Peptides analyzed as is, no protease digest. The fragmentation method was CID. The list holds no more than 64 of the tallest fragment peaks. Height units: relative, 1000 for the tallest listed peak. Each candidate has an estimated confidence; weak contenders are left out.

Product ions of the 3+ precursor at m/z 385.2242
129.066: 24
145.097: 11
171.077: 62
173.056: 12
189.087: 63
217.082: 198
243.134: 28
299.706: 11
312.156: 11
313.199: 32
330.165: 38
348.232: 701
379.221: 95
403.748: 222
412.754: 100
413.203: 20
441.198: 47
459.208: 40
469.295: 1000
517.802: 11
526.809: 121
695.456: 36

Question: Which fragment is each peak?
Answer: 299.706 (y(5)(2+)), 695.456 (y(6)), 348.232 (y(6)(2+)), 412.754 (y(7)(2+)), 469.295 (y(8)(2+)), 313.199 (y(8)(3+)), 526.809 (y(9)(2+)), 217.082 (b(2)), 330.165 (b(3)), 459.208 (b(4)), 403.748 (y(7)-H2O(2+)), 517.802 (y(9)-H2O(2+)), 312.156 (b(3)-H2O), 441.198 (b(4)-H2O), 189.087 (a(2)), 379.221 (precursor-H2O(3+)), 243.134 (int(LE))

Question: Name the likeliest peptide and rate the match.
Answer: TDLEPPVVKR 99%